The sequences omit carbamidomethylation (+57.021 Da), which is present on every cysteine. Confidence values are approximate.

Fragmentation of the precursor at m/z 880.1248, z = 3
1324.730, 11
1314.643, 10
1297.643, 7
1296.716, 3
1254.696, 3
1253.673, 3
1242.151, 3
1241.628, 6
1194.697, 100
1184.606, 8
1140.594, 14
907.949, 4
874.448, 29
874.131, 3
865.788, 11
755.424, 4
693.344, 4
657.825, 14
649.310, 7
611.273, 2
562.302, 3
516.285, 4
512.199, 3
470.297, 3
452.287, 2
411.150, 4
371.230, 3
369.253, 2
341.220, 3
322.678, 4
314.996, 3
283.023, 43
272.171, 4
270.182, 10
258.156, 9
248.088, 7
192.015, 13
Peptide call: RLGPLSAEGTTGLAPAGQTSEESRPR, fairly high
Modified residues: none | Monoisotopic mass: 2637.3471 Da | Error: +2.1 ppm | Explained intensity: 33% | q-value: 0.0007 | Measured neutral mass: 2637.353 Da | Order not fixed by the main ion series: L2-E8, G9-G12, P15-E21, S23-R24, P25-R26
Explained peaks:
1324.730, 11 "b14+"
1314.643, 10 "y12+"
1297.643, 7 "unknown"
1296.716, 3 "unknown"
1254.696, 3 "unknown"
1253.673, 3 "b13+"
1242.151, 3 "unknown"
1241.628, 6 "y25++"
1194.697, 100 "unknown"
1184.606, 8 "unknown"
1140.594, 14 "b12+"
907.949, 4 "y18++"
874.448, 29 "p-NH3+++"
874.131, 3 "p-H2O+++"
865.788, 11 "unknown"
755.424, 4 "unknown"
693.344, 4 "y13++"
657.825, 14 "y12++"
649.310, 7 "y12-NH3++"
611.273, 2 "unknown"
562.302, 3 "unknown"
516.285, 4 "unknown"
512.199, 3 "unknown"
470.297, 3 "unknown"
452.287, 2 "unknown"
411.150, 4 "unknown"
371.230, 3 "unknown"
369.253, 2 "unknown"
341.220, 3 "unknown"
322.678, 4 "y5++"
314.996, 3 "unknown"
283.023, 43 "unknown"
272.171, 4 "y2+"
270.182, 10 "unknown"
258.156, 9 "y4++"
248.088, 7 "unknown"
192.015, 13 "unknown"

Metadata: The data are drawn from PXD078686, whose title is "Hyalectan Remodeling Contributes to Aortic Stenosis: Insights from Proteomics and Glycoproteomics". Sampled organism(s): Homo sapiens. Recorded for this sample: material: aortic valve leaflet; extract: 4 M guanidine hydrochloride extract (core matrisome), deglycosylated. The digest was prepared with trypsin. Acquired on Q Exactive HF with HCD.